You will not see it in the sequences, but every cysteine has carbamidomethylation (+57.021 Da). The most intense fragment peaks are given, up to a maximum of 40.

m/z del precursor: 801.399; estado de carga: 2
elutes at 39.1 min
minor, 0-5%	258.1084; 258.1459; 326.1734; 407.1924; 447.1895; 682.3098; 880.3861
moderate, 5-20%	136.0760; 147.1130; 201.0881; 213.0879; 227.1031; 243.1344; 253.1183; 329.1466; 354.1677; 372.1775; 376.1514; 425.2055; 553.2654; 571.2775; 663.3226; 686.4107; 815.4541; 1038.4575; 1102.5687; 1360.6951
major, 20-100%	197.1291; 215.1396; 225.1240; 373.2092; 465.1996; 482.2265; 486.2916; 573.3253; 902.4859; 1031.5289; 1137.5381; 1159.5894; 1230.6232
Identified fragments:
mz,ion
147.1130,y1+ +K
373.2092,y3+ +PE
486.2916,y4+ +L
573.3253,y5+ +S
686.4107,y6+ +L
815.4541,y7+ +E
902.4859,y8+ +S
1031.5289,y9+ +E
1102.5687,y10+ +A
1159.5894,y11+ +G
1230.6232,y12+ +A
243.1344,b2+ +EL
372.1775,b3+ +E
571.2775,b6+ +AGA
258.1459,y2-H2O+
225.1240,b2-H2O+
354.1677,b3-H2O+
425.2055,b4-H2O+
482.2265,b5-H2O+
553.2654,b6-H2O+
682.3098,b7-H2O+
215.1396,a2+
201.0881,internal EA
227.1031,internal PE
258.1084,internal EAG
329.1466,internal EAGA
Hits:
- ELEAGAESELSLPEK [high, 99%]
Molecular formula: C68H112N16O28
Monoisotopic mass: 1600.7832 Da
Share of listed intensity explained: 71%
Backbone bonds with an ion: 12 of 14
Protein's organism: Homo sapiens
Observed mass: 1600.783 Da
Residues the ladder does not order: E1-L2, P13-E14

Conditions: Species: Homo sapiens. Fragmentation was done with HCD.